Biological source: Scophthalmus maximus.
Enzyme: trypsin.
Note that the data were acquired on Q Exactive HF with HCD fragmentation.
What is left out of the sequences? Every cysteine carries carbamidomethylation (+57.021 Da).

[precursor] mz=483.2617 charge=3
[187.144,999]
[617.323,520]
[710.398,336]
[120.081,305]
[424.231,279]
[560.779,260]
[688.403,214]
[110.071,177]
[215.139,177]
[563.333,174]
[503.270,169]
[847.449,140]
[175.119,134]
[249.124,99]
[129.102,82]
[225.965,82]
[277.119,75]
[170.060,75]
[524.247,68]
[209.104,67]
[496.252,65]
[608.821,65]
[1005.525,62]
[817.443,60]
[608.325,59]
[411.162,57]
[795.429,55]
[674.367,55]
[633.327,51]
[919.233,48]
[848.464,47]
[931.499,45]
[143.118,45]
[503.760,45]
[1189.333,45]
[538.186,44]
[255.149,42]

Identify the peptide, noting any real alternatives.
#1 TLLDSAHFFIQR (very high, 99%)

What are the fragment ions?
110.071: imm H, 120.081: imm F, 175.119: y1, 187.144: a2, 209.104: internal AH, 215.139: b2, 411.162: internal DSAH, 424.231: y6^2+, 503.270: y8^2+, 560.779: y9^2+, 563.333: y4, 617.323: y10^2+, 710.398: y5, 847.449: y6, 1005.525: y8